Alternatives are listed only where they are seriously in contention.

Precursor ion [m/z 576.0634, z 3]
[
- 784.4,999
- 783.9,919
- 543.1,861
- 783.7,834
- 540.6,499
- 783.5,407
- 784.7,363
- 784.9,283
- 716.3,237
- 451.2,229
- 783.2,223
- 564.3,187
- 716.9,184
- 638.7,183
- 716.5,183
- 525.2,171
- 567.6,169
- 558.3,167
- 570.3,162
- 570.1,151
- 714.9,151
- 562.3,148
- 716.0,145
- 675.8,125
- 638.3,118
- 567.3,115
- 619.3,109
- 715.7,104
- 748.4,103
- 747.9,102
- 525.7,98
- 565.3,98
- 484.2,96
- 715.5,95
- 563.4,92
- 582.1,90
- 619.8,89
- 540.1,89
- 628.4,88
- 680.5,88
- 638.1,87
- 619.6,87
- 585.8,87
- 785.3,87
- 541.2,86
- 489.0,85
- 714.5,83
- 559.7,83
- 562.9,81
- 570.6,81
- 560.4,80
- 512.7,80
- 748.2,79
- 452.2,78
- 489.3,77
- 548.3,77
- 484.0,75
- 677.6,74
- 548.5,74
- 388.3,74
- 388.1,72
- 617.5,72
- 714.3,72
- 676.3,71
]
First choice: [TMTpro]-AIK[TMTpro]QIIK[TMTpro] 90%
Formula: C62[13C]21H147N13[15N]6O18
Mass error: -0.8 ppm
Matched intensity: 8%
Bond coverage: 4 of 6
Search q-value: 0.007
Precursor neutral mass: 1725.168 Da
Peak identities:
[
- 784.4,999 (?)
- 783.9,919 (?)
- 543.1,861 (?)
- 783.7,834 (?)
- 540.6,499 (?)
- 783.5,407 (?)
- 784.7,363 (?)
- 784.9,283 (?)
- 716.3,237 (?)
- 451.2,229 (y1 or y6+++)
- 783.2,223 (?)
- 564.3,187 (y2)
- 716.9,184 (?)
- 638.7,183 (b6++)
- 716.5,183 (?)
- 525.2,171 (?)
- 567.6,169 (?)
- 558.3,167 (?)
- 570.3,162 (?)
- 570.1,151 (?)
- 714.9,151 (?)
- 562.3,148 (?)
- 716.0,145 (?)
- 675.8,125 (?)
- 638.3,118 (?)
- 567.3,115 (?)
- 619.3,109 (?)
- 715.7,104 (?)
- 748.4,103 (?)
- 747.9,102 (?)
- 525.7,98 (?)
- 565.3,98 (?)
- 484.2,96 (?)
- 715.5,95 (?)
- 563.4,92 (?)
- 582.1,90 (b5++)
- 619.8,89 (?)
- 540.1,89 (?)
- 628.4,88 (?)
- 680.5,88 (?)
- 638.1,87 (?)
- 619.6,87 (y5++)
- 585.8,87 (?)
- 785.3,87 (?)
- 541.2,86 (?)
- 489.0,85 (?)
- 714.5,83 (?)
- 559.7,83 (?)
- 562.9,81 (?)
- 570.6,81 (?)
- 560.4,80 (?)
- 512.7,80 (?)
- 748.2,79 (?)
- 452.2,78 (?)
- 489.3,77 (b2)
- 548.3,77 (?)
- 484.0,75 (?)
- 677.6,74 (y3)
- 548.5,74 (?)
- 388.3,74 (?)
- 388.1,72 (?)
- 617.5,72 (?)
- 714.3,72 (?)
- 676.3,71 (?)
]

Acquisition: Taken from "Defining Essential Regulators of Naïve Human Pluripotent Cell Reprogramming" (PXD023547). The analysed material came from Homo sapiens. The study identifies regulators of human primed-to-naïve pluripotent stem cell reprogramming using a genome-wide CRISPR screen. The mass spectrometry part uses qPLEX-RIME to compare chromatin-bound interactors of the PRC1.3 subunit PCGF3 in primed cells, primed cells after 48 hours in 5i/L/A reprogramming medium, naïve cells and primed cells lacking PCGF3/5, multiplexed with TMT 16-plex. Sample conditions: material: pluripotent stem cell chromatin; extract: anti-PCGF3+5 chromatin immunoprecipitation (RIME). The protease here was trypsin. Instrument = Orbitrap Fusion Lumos; fragmentation = CID. Expect fragment mass errors of up to 0.5 m/z.